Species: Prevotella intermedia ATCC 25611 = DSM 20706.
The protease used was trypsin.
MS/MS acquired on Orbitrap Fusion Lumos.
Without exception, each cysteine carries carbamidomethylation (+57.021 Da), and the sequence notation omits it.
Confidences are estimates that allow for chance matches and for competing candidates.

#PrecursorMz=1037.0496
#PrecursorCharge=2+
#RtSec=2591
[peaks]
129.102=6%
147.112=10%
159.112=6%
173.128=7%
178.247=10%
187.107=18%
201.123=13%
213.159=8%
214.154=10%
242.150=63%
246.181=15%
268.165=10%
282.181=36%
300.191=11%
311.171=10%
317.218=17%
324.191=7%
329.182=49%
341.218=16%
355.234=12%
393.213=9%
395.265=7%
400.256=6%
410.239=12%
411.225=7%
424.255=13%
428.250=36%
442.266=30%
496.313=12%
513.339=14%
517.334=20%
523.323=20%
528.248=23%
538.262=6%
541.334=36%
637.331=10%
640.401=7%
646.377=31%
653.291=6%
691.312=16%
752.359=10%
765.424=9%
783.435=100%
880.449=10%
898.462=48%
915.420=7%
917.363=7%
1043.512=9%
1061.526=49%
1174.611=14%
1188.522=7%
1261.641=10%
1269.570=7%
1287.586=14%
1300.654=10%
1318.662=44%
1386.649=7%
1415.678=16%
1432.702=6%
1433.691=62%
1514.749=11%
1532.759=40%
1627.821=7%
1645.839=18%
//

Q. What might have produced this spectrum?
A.
#1 VSLQLVDGSIYN[Deamidated]HEGTIVK: confident

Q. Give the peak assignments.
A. 129.102 = y1-18, 147.112 = y1, 159.112 = a2, 173.128 = int SL-28, 187.107 = b2, 201.123 = int SL, 213.159 = int LV, 214.154 = int LQ-28, 242.150 = int LQ, 246.181 = y2, 282.181 = b3-18, 300.191 = b3, 311.171 = int SLQ-18, 329.182 = int SLQ, 341.218 = int QLV, 355.234 = int LQL, 400.256 = a4, 410.239 = b4-18, 411.225 = b4-17, 428.250 = b4, 442.266 = int SLQL, 513.339 = a5, 517.334 = y5, 523.323 = b5-18, 541.334 = b5, 640.401 = b6, 646.377 = y6, 765.424 = y7-18, 783.435 = y7, 880.449 = y8-18, 898.462 = y8, 1043.512 = y9-18, 1061.526 = y9, 1174.611 = y10, 1261.641 = y11, 1300.654 = y12-18, 1318.662 = y12, 1415.678 = y13-18, 1433.691 = y13, 1514.749 = y14-18, 1532.759 = y14, 1627.821 = y15-18, 1645.839 = y15